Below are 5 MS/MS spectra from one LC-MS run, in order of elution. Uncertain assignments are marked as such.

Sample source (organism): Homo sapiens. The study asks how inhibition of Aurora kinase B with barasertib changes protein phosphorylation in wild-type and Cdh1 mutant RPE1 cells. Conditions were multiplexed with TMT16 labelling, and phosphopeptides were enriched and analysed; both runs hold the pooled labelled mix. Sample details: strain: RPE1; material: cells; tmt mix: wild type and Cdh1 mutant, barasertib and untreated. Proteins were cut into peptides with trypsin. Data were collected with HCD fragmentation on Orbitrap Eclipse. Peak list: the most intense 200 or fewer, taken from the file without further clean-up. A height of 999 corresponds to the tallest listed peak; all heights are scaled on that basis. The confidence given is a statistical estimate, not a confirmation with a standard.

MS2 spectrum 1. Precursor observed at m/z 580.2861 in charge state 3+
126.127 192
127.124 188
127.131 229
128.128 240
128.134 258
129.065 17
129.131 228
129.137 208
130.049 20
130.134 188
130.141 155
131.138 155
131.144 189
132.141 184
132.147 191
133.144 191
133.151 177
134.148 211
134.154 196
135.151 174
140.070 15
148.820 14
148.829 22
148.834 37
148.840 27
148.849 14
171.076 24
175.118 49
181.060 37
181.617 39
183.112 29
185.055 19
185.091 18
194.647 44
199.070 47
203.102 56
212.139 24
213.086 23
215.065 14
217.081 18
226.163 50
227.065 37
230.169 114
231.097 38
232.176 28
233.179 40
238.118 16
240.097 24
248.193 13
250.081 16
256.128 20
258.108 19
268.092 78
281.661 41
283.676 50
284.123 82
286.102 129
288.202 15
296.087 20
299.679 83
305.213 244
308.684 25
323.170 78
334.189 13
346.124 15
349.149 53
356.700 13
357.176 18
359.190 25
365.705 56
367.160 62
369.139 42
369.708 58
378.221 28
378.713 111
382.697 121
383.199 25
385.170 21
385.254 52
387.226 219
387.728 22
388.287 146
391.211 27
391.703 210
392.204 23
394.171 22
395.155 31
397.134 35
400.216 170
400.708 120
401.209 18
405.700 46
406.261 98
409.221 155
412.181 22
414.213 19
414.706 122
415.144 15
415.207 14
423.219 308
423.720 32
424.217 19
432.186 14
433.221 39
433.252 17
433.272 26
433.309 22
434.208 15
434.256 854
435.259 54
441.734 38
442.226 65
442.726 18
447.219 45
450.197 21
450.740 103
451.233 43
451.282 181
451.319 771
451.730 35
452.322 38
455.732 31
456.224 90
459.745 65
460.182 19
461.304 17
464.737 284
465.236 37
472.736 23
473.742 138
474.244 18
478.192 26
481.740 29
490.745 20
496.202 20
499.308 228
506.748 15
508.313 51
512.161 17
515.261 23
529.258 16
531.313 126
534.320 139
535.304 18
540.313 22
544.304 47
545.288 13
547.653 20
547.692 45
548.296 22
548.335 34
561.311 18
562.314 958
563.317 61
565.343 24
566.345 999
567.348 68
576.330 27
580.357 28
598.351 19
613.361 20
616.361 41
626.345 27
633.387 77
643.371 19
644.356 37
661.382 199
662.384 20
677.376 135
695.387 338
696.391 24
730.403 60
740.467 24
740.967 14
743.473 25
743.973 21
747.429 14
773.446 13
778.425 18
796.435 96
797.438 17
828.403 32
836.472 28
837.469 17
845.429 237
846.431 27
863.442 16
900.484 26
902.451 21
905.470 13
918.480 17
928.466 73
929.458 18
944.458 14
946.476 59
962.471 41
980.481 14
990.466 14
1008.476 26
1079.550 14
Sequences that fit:
  [+304.2071]-EQVS[+79.9663]DTEDK[+304.2071] (confidence 99%)
Modifications: a TMTpro tag on the N-terminus, phosphorylation on S4 and a TMTpro tag on K9; Precursor error: +2.6 ppm; Protein's organism: Homo sapiens; Measured neutral mass: 1737.836 Da; Residues the ladder does not order: S4-D5
Fragment matches:
reporter ion	126.127
reporter ion	127.124
reporter ion	127.131
reporter ion	128.128
reporter ion	128.134
reporter ion	129.131
reporter ion	129.137
reporter ion	130.134
reporter ion	130.141
reporter ion	131.138
reporter ion	131.144
reporter ion	132.141
reporter ion	132.147
reporter ion	133.144
reporter ion	133.151
reporter ion	134.148
reporter ion	134.154
reporter ion	135.151
internal DT-H2O	199.070
internal TE-CO	203.102
internal TE-H2O	213.086
internal DT	217.081
y1^2	226.163
internal TE	231.097
y2^2	283.676
tag ion	305.213
internal DTE	346.124
a1	406.261
y1-H2O	433.309
b1	434.256
b1 isotope	435.259
y1	451.319
y1 isotope	452.322
y6-H3PO4^2	490.745
a2	534.320
b2-H2O	544.304
b2-NH3	545.288
y2-H2O	548.335
b2	562.314
b2 isotope	563.317
y2	566.345
y2 isotope	567.348
a3	633.387
b3-H2O	643.371
b3-NH3	644.356
b3	661.382
b3 isotope	662.384
y3-H2O	677.376
y3	695.387
y3 isotope	696.391
b4-H3PO4	730.403
y4-H2O	778.425
y4	796.435
y4 isotope	797.438
b5-H3PO4	845.429
b5-H3PO4 isotope	846.431
b6-H3PO4	946.476
y6-H3PO4	980.481
y7-H3PO4	1079.550

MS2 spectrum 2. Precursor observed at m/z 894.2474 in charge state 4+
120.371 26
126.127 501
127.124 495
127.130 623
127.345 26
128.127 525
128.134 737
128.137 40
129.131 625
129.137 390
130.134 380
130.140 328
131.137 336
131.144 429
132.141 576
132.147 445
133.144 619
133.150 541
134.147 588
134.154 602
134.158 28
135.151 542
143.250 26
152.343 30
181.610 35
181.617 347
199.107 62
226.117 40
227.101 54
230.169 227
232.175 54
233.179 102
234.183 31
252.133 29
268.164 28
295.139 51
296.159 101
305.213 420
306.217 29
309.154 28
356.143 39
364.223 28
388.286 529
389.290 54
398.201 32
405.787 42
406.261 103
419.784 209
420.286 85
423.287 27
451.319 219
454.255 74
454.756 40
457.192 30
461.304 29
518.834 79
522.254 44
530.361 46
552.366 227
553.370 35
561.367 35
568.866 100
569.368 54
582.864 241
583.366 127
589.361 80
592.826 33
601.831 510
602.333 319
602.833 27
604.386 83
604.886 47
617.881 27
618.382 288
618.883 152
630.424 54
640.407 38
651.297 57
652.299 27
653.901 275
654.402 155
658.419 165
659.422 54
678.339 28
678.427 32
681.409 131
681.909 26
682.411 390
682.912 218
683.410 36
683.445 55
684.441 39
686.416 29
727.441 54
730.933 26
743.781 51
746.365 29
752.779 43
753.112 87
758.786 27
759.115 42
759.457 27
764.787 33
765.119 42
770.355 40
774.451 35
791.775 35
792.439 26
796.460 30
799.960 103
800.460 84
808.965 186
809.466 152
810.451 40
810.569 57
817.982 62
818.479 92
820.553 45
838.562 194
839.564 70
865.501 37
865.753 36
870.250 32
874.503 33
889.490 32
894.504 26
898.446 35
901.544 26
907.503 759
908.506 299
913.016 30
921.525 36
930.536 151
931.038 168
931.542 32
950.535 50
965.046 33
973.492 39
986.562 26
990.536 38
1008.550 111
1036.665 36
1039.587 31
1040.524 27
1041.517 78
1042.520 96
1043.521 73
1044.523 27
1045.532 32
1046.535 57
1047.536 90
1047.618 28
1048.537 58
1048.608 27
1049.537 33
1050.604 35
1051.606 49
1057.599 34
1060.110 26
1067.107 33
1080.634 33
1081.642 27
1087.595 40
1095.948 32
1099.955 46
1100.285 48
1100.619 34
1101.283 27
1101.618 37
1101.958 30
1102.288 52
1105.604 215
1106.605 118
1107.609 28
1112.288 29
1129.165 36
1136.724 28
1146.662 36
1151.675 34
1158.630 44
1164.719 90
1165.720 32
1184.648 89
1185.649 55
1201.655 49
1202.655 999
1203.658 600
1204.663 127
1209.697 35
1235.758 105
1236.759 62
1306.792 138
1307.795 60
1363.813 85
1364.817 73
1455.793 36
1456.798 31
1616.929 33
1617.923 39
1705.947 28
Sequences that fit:
  [+304.2071]-TK[+304.2071]PTQAAGPSS[+79.9663]PQK[+304.2071]PPTPEETK[+304.2071] (confidence 98%)
Modifications: a TMTpro tag on the N-terminus, a TMTpro tag on K2, phosphorylation on S11, a TMTpro tag on K14 and a TMTpro tag on K22; Precursor error: +0.2 ppm; Protein's organism: Homo sapiens; Measured neutral mass: 3572.960 Da; Residues the ladder does not order: P3-T4, P12-Q13
Fragment matches:
reporter ion	126.127
reporter ion	127.124
reporter ion	127.130
reporter ion	128.127
reporter ion	128.134
reporter ion	128.137
reporter ion	129.131
reporter ion	129.137
reporter ion	130.134
reporter ion	130.140
reporter ion	131.137
reporter ion	131.144
reporter ion	132.141
reporter ion	132.147
reporter ion	133.144
reporter ion	133.150
reporter ion	134.147
reporter ion	134.154
reporter ion	134.158
reporter ion	135.151
internal PT	199.107
internal PQ	226.117
internal PE	227.101
internal PPT	296.159
tag ion	305.213
tag ion isotope	306.217
internal PEE	356.143
internal PTQA	398.201
b1	406.261
b2^2	419.784
b2^2 isotope	420.286
y1	451.319
y5^2	454.255
y5^2 isotope	454.756
internal TPEE	457.192
b4^2	518.834
internal PPTPE	522.254
internal K[+304.2071]P	530.361
y2	552.366
y2 isotope	553.370
internal QK[+304.2071]	561.367
b5^2	582.864
b5^2 isotope	583.366
y8-H2O^2	592.826
y8^2	601.831
y8^2 isotope	602.333
y8^2 2nd isotope	602.833
b6^2	618.382
b6^2 isotope	618.883
internal PPTPEE	651.297
internal PPTPEE isotope	652.299
b7^2	653.901
b7^2 isotope	654.402
internal PQK[+304.2071]	658.419
internal PQK[+304.2071] isotope	659.422
y3	681.409
b8^2	682.411
b8^2 isotope	682.912
b8^2 2nd isotope	683.410
b9^2	730.933
b10^2	774.451
y4-H2O	792.439
b11-H3PO4^2	808.965
b11-H3PO4^2 isotope	809.466
y4	810.451
a2	810.569
y9^2	817.982
y9^2 isotope	818.479
b2-H2O	820.553
b2	838.562
b2 isotope	839.564
y5-H2O	889.490
y5	907.503
y5 isotope	908.506
b13-H3PO4^2	921.525
y11^2	930.536
y11^2 isotope	931.038
y11^2 2nd isotope	931.542
y12-H3PO4^2	965.046
y6-H2O	990.536
y6	1008.550
b4	1036.665
y7-H2O	1087.595
y7	1105.604
y7 isotope	1106.605
y7 2nd isotope	1107.609
a5	1136.724
b5	1164.719
b5 isotope	1165.720
y8-H2O	1184.648
y8-H2O isotope	1185.649
y8	1202.655
y8 isotope	1203.658
y8 2nd isotope	1204.663
b6	1235.758
b6 isotope	1236.759
b7	1306.792
b7 isotope	1307.795
b8	1363.813
b8 isotope	1364.817
b11-H3PO4	1616.929
y9-NH3	1617.923

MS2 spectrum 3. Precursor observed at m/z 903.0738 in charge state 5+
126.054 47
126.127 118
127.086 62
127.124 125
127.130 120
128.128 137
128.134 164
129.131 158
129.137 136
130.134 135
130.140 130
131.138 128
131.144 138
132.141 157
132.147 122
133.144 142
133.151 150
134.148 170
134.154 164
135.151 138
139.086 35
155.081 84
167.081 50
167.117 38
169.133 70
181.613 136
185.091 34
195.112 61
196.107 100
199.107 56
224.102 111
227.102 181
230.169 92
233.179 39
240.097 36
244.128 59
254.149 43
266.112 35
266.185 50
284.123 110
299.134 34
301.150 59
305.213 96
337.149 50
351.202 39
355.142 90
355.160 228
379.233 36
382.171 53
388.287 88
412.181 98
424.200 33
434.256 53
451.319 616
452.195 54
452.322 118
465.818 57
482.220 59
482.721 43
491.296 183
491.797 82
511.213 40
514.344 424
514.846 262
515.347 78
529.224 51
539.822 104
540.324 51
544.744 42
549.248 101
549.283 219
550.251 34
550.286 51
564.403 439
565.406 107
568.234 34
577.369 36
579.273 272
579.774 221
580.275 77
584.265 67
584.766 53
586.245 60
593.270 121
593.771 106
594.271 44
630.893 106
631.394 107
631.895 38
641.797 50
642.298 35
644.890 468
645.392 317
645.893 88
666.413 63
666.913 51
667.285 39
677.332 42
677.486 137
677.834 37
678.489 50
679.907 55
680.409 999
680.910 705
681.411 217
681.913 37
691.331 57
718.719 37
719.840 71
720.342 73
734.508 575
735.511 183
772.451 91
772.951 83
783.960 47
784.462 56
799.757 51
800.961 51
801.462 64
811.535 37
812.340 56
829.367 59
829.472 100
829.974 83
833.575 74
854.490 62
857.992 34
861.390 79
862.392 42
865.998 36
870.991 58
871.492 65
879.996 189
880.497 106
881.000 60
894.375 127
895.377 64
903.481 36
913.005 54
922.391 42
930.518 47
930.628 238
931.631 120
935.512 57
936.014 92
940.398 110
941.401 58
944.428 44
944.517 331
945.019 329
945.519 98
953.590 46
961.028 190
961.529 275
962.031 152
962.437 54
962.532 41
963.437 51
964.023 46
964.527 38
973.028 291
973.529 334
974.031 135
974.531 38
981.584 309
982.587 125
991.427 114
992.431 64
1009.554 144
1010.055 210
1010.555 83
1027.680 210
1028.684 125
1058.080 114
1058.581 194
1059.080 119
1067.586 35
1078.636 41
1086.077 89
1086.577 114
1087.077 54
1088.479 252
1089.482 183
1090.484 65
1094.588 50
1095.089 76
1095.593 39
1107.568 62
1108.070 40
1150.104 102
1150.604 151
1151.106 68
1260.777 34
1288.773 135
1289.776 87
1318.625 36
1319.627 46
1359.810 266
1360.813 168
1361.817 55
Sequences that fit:
  [+304.2071]-EDK[+304.2071]PPLAPSGGTEGPEQPPPPC[+57.0215]PSQTGS[+79.9663]PPVGLIK[+304.2071] (confidence 60%)
  [+304.2071]-EDK[+304.2071]PPLAPSGGTEGPEQPPPPC[+57.0215]PS[+79.9663]QTGSPPVGLIK[+304.2071] (confidence 20%)
  [+304.2071]-EDK[+304.2071]PPLAPSGGTEGPEQPPPPC[+57.0215]PSQT[+79.9663]GSPPVGLIK[+304.2071] (confidence 20%)
These differ only in where the modification sits.
Protein's organism: Homo sapiens; Measured neutral mass: 4510.333 Da
Fragment matches under the best match:
reporter ion	126.127
internal GP-CO	127.086
reporter ion	127.124
reporter ion	127.130
reporter ion	128.128
reporter ion	128.134
reporter ion	129.131
reporter ion	129.137
reporter ion	130.134
reporter ion	130.140
reporter ion	131.138
reporter ion	131.144
reporter ion	132.141
reporter ion	132.147
reporter ion	133.144
reporter ion	133.151
reporter ion	134.148
reporter ion	134.154
reporter ion	135.151
internal GP	155.081
internal PS-H2O	167.081
internal PP-CO	167.117
internal PS	185.091
internal PP	195.112
internal PE-CO	199.107
internal PE	227.102
internal PVG	254.149
internal EGP-H2O	266.112
internal EGP	284.123
internal PSGG	299.134
tag ion	305.213
internal PEQ-H2O	337.149
internal PPVG	351.202
internal PPC[+57.0215]	355.142
internal PEQ	355.160
internal PPLA	379.233
internal GPEQ	412.181
b1	434.256
y1	451.319
internal PPPC[+57.0215]	452.195
y1 isotope	452.322
y6^2	465.818
b3^2	491.296
b3^2 isotope	491.797
y7^2	514.344
y7^2 isotope	514.846
y7^2 2nd isotope	515.347
internal PSGGTE	529.224
b4^2	539.822
b4^2 isotope	540.324
internal PPPPC[+57.0215]	549.248
b2	549.283
internal PPPPC[+57.0215] isotope	550.251
b2 isotope	550.286
y2	564.403
y2 isotope	565.406
y9-H3PO4^2	577.369
b6^2	644.890
internal DK[+304.2071]P	645.392
internal PPC[+57.0215]PSQ	667.285
y3	677.486
y3 isotope	678.489
b7^2	680.409
b7^2 isotope	680.910
b7^2 2nd isotope	681.411
b7^2 3rd isotope	681.913
y4	734.508
y4 isotope	735.511
b9^2	772.451
b9^2 isotope	772.951
y13-H3PO4^2	783.960
y13-H3PO4^2 isotope	784.462
b10^2	800.961
b10^2 isotope	801.462
b11^2	829.472
b11^2 isotope	829.974
y5	833.575
b12-H2O^2	870.991
b12-H2O^2 isotope	871.492
b12^2	879.996
b12^2 isotope	880.497
b12^2 2nd isotope	881.000
y6	930.628
y6 isotope	931.631
b13-H2O^2	935.512
b13-H2O^2 isotope	936.014
b13^2	944.517
b13^2 isotope	945.019
b13^2 2nd isotope	945.519
a3	953.590
y16-H3PO4^2	961.028
y16-H3PO4^2 isotope	961.529
y16-H3PO4^2 2nd isotope	962.031
y16-H3PO4^2 3rd isotope	962.532
b14-H2O^2	964.023
b14-H2O^2 isotope	964.527
b14^2	973.028
b14^2 isotope	973.529
b14^2 2nd isotope	974.031
b14^2 3rd isotope	974.531
b3	981.584
b3 isotope	982.587
y17-H3PO4^2	1009.554
y17-H3PO4^2 isotope	1010.055
y17-H3PO4^2 2nd isotope	1010.555
y7	1027.680
y7 isotope	1028.684
y18-H3PO4^2	1058.080
y18-H3PO4^2 isotope	1058.581
y18-H3PO4^2 2nd isotope	1059.080
b4	1078.636
b16^2	1086.077
b16^2 isotope	1086.577
b16^2 2nd isotope	1087.077
b17^2	1150.104
b17^2 isotope	1150.604
b17^2 2nd isotope	1151.106
a6	1260.777
b6	1288.773
b6 isotope	1289.776
b7	1359.810
b7 isotope	1360.813
b7 2nd isotope	1361.817

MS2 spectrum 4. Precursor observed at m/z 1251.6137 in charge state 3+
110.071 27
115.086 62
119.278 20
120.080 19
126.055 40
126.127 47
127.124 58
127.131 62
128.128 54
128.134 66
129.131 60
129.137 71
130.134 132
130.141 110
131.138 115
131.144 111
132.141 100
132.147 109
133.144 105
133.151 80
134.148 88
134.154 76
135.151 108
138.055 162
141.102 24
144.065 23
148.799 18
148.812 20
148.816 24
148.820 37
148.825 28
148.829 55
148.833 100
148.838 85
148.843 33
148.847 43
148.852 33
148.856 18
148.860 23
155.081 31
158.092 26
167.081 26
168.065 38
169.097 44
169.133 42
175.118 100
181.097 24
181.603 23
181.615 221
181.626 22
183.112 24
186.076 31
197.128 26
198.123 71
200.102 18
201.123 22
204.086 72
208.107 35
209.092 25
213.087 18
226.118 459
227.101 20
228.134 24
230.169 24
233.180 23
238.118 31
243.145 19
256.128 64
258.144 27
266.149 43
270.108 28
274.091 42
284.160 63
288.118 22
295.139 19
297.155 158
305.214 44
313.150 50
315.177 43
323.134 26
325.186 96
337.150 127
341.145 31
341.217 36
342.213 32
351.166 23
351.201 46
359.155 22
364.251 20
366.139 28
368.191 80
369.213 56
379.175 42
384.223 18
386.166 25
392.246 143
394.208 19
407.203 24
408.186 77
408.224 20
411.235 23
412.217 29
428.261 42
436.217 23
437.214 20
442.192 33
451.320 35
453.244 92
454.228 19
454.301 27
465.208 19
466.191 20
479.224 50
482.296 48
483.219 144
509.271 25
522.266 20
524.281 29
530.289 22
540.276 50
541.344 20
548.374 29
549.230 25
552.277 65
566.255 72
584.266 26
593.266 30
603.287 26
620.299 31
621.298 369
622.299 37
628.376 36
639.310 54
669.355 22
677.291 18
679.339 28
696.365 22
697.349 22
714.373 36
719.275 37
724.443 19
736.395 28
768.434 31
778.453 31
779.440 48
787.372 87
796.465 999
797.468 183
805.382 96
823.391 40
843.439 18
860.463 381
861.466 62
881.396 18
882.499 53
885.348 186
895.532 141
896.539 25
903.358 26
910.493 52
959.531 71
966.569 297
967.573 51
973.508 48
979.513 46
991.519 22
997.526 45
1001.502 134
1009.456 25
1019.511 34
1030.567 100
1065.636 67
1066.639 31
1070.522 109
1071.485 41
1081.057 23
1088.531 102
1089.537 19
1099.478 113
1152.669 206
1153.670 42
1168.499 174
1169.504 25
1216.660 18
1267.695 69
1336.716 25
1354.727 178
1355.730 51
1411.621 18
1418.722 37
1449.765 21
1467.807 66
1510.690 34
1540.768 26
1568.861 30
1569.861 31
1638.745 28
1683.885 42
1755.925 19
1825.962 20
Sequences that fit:
  [+304.2071]-SC[+57.0215]S[+79.9663]PSPVSPQVQPQAADTISDSVAVPASLLGM[+15.9949]R (confidence 80%)
  [+304.2071]-SC[+57.0215]SPS[+79.9663]PVSPQVQPQAADTISDSVAVPASLLGM[+15.9949]R (confidence 10%)
These differ only in where the modification sits.
Protein's organism: Homo sapiens; Measured neutral mass: 3751.819 Da
Fragment matches under the best match:
reporter ion	126.127
reporter ion	127.124
reporter ion	127.131
reporter ion	128.128
reporter ion	128.134
reporter ion	129.131
reporter ion	129.137
reporter ion	130.134
reporter ion	130.141
reporter ion	131.138
reporter ion	131.144
reporter ion	132.141
reporter ion	132.147
reporter ion	133.144
reporter ion	133.151
reporter ion	134.148
reporter ion	134.154
reporter ion	135.151
y1-NH3	158.092
y1	175.118
y4-NH3^2	238.118
internal PAS	256.128
internal SVA	258.144
internal SPV-H2O	266.149
internal ADT-H2O	270.108
internal SPV	284.160
internal ADT	288.118
internal SPQ-H2O	295.139
internal PQA	297.155
tag ion	305.214
internal SPQ	313.150
y3-CH4SO	315.177
internal PQV	325.186
internal AADT	359.155
a1	364.251
internal PQAA	368.191
internal PASL	369.213
y3	379.175
internal QAAD	386.166
b1	392.246
internal VSPQ	412.217
y4-CH4SO	428.261
internal PQVQ	453.244
internal PASLL	482.296
internal PQAAD	483.219
internal PVSPQ	509.271
a2	524.281
y5-CH4SO	541.344
b2	552.277
internal PQAADT	584.266
b3-H3PO4	621.298
b3-H3PO4 isotope	622.299
y6-CH4SO	628.376
b3	719.275
y8-CH4SO	796.465
y8-CH4SO isotope	797.468
b5-H3PO4	805.382
y8-NH3	843.439
y8	860.463
y8 isotope	861.466
b5-H2O	885.348
y9-CH4SO	895.532
y9-CH4SO isotope	896.539
b5	903.358
y9	959.531
y10-CH4SO	966.569
y10-CH4SO isotope	967.573
b7-H3PO4	1001.502
y10	1030.567
y11-CH4SO	1065.636
y11-CH4SO isotope	1066.639
a7	1071.485
b8-H3PO4	1088.531
b8-H3PO4 isotope	1089.537
b7	1099.478
y12-CH4SO	1152.669
y12-CH4SO isotope	1153.670
b8-H2O	1168.499
b8-H2O isotope	1169.504
y12	1216.660
y13-CH4SO	1267.695
y14-CH4SO	1354.727
y14-CH4SO isotope	1355.730
b10	1411.621
y14	1418.722
y15-CH4SO	1467.807
b11	1510.690
b12-H3PO4	1540.768
y16-CH4SO	1568.861
y16-CH4SO isotope	1569.861
b12	1638.745
y17-CH4SO	1683.885
y19-CH4SO	1825.962

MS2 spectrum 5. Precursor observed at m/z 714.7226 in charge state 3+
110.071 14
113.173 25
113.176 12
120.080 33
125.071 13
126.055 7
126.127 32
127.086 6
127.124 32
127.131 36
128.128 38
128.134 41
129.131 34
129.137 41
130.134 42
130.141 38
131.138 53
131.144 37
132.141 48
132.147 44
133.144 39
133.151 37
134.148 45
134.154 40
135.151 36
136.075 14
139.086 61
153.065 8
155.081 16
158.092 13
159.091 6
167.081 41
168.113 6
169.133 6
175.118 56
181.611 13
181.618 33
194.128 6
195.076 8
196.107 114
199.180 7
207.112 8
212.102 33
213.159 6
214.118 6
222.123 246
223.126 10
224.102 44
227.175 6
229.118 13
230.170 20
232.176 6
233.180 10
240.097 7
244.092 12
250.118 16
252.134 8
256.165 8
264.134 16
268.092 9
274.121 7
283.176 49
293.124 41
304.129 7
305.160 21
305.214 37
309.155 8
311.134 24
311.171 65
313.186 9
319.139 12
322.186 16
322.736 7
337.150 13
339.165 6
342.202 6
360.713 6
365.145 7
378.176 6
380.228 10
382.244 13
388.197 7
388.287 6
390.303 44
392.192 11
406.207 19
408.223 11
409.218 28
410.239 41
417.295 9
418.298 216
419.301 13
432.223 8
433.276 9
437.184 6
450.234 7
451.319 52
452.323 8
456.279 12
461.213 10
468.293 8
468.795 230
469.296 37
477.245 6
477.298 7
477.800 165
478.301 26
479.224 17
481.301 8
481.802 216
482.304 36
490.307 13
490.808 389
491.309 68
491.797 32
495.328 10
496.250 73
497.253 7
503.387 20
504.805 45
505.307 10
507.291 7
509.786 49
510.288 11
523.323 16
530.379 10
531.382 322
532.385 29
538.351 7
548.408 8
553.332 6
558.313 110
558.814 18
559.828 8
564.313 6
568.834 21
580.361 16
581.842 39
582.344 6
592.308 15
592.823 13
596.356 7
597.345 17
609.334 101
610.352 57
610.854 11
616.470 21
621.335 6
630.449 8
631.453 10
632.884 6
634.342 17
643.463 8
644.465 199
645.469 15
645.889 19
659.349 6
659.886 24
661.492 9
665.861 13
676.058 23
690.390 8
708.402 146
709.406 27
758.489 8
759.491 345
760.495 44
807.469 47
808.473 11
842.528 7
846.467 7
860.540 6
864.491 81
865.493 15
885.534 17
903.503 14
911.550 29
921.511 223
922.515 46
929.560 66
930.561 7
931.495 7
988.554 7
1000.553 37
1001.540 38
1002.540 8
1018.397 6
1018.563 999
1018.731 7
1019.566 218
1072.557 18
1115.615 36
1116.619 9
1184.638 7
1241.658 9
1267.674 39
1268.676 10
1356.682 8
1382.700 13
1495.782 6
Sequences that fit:
  [+304.2071]-LLLDTS[+79.9663]PPGGVVLSSFR (confidence 95%)
  [+304.2071]-LLLDT[+79.9663]SPPGGVVLSSFR (confidence 5%)
These differ only in where the modification sits.
Modifications: a TMTpro tag on the N-terminus and phosphorylation on S6; Precursor error: +0.1 ppm; Protein's organism: Homo sapiens; Measured neutral mass: 2141.146 Da; Residues the ladder does not order: none
Fragment matches under the best match:
imm(F)	120.080
reporter ion	126.127
internal PG-CO	127.086
reporter ion	127.124
reporter ion	127.131
reporter ion	128.128
reporter ion	128.134
reporter ion	129.131
reporter ion	129.137
reporter ion	130.134
reporter ion	130.141
reporter ion	131.138
reporter ion	131.144
reporter ion	132.141
reporter ion	132.147
reporter ion	133.144
reporter ion	133.151
reporter ion	134.148
reporter ion	134.154
reporter ion	135.151
internal PG	155.081
y1-NH3	158.092
y1	175.118
y3-H2O^2	196.107
internal LL-CO	199.180
internal PGG	212.102
internal VL	213.159
internal GGV	214.118
internal LL	227.175
internal LD	229.118
internal PPG	252.134
internal GVV	256.165
y2-NH3	305.160
tag ion	305.214
internal PPGG	309.155
internal PGGV	311.171
internal GGVV	313.186
y2	322.186
internal LLD	342.202
a1	390.303
y3-NH3	392.192
internal PPGGV	408.223
y3	409.218
internal PGGVV	410.239
b1	418.298
b1 isotope	419.301
y4-NH3	479.224
y4	496.250
y4 isotope	497.253
a2	503.387
internal PPGGVV	507.291
y10^2	509.786
y10^2 isotope	510.288
internal PGGVVL	523.323
b2	531.382
b2 isotope	532.385
y11^2	558.313
y11^2 isotope	558.814
y5-NH3	592.308
y12-H3PO4^2	592.823
y5	609.334
a3	616.470
b3	644.465
b3 isotope	645.469
y6-H2O	690.390
y6	708.402
y6 isotope	709.406
b4	759.491
b4 isotope	760.495
y7	807.469
y7 isotope	808.473
b5-H2O	842.528
b5	860.540
y8	864.491
y8 isotope	865.493
y9-H2O	903.503
y9	921.511
y9 isotope	922.515
b6-H3PO4	929.560
b6-H3PO4 isotope	930.561
y10-H2O	1000.553
y10-NH3	1001.540
y10-NH3 isotope	1002.540
y10	1018.563
y10 isotope	1019.566
y11	1115.615
y11 isotope	1116.619
y12-H3PO4	1184.638